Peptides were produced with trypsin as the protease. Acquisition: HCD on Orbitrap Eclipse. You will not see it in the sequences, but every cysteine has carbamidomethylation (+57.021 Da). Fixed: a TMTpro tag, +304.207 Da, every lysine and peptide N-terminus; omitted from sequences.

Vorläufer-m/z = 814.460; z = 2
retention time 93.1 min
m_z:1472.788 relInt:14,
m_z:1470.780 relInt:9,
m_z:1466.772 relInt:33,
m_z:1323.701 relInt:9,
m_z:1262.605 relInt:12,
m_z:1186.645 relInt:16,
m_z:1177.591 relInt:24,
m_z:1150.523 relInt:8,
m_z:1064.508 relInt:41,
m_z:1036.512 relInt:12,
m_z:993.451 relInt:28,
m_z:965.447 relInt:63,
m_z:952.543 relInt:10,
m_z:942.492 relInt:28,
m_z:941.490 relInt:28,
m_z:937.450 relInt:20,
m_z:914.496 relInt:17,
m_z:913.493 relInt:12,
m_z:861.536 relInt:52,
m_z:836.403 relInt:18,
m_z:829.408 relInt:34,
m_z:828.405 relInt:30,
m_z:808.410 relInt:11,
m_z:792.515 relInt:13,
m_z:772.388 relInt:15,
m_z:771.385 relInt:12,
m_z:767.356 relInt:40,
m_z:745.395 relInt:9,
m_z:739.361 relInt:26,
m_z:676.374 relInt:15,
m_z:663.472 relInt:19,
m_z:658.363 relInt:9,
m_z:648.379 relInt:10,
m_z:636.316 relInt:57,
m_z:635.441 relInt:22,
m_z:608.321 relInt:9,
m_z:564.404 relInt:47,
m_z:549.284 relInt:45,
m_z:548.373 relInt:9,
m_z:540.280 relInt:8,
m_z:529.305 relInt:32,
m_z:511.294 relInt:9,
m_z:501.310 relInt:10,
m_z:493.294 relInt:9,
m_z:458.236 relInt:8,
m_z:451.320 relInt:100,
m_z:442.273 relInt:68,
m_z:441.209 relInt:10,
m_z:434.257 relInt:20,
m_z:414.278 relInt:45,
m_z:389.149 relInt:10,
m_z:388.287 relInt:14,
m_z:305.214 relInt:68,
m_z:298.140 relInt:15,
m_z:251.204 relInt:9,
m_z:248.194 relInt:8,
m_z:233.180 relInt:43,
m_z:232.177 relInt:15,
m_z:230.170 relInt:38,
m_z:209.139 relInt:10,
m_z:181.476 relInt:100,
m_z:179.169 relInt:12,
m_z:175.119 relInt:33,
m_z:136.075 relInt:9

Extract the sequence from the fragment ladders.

In neutral form, the 2+ precursor at m/z 814.460 has a mass of 1626.905 Da.

y series, C-terminal residue first, counted from water plus a proton (19.018):
y1 451.320: +432.302 = K(+304.21)
y2 564.404: +113.084 = L/I
y3 663.472: +99.068 = V
y4 792.515: +129.043 = E
y5 952.543: +160.028 = C(+57.02)
y7 1186.645: +234.102 = maybe A + Y, or F + S, or H + P; order not shown
Mass difference, last y ion to MH+: 441.27 = H with the terminal +304.21

Here is the b series, read from the N-terminus and starting from a proton (1.007):
b1 442.273: +441.266 = H with the terminal +304.21
b2 529.305: +87.032 = S
b3 676.374: +147.069 = F
b4 836.403: +160.029 = C(+57.02)
b5 965.447: +129.044 = E
b6 1064.508: +99.061 = V
b7 1177.591: +113.083 = L/I
Subtract the last b ion from the whole peptide (MH+, less water): 432.31 = K(+304.21)

For the matched peptide, HSFCEVLK, the calculated mass is 1626.905 Da. The steps do not tell L from I, so the letters chosen there are not shown by the ladders.

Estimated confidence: 99%
Interpreted peaks: y1 (451.320) | y2 (564.404) | y3 (663.472) | y4 (792.515) | y5 (952.543) | y7 (1186.645) | b1 (442.273) | b2 (529.305) | b3 (676.374) | b4 (836.403) | b5 (965.447) | b6 (1064.508) | b7 (1177.591) | b2-H2O (511.294) | b3-H2O (658.363) | a1 (414.278) | a2 (501.310) | a3 (648.379) | a4 (808.410) | a5 (937.450) | internal CEV (389.149) | whole tag (305.214)